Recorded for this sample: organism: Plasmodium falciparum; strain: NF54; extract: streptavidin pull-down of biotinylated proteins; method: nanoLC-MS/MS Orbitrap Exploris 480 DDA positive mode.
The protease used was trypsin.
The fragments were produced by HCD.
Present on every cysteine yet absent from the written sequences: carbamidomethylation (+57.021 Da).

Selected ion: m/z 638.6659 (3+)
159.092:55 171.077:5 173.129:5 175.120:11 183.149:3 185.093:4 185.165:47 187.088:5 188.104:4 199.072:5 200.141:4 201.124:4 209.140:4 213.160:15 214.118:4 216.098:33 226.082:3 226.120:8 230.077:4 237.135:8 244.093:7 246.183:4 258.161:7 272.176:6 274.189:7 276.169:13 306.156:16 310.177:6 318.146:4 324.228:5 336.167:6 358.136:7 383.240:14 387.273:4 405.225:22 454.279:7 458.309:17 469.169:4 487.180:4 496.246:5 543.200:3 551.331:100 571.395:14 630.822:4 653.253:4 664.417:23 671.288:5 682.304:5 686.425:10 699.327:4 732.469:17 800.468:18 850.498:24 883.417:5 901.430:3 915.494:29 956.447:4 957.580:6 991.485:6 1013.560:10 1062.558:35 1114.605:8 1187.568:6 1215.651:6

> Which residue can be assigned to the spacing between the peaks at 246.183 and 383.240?
Subtraction gives 137.057, which matches the residue mass of histidine (H) (137.059).

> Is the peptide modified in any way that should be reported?
No modification to report.

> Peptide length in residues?
16 amino acid residues.

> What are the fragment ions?
246.183 (y2 +VK), 383.240 (y3 +H), 454.279 (y4 +A), 551.331 (y5 +P), 276.169 (y5++), 664.417 (y6 +I), 850.498 (y7 +W), 1013.560 (y8 +Y), 1114.605 (y9 +T), 1215.651 (y10 +T), 213.160 (b2 +LV), 699.327 (b6), 901.430 (b8 +TT), 682.304 (b6-NH3), 883.417 (b8-H2O), 185.165 (a2), 209.140 (int(HV-CO)), 216.098 (int(EN-CO)), 226.082 (int(EN-H2O)), 237.135 (int(HV)), 244.093 (int(EN)), 306.156 (int(PAH)), 358.136 (int(ENN)), 405.225 (int(PAHV)), 487.180 (int(ENNE)), 159.092 (W immonium)

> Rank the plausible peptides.
LVENNETTYWIPAHVK [high, 99%]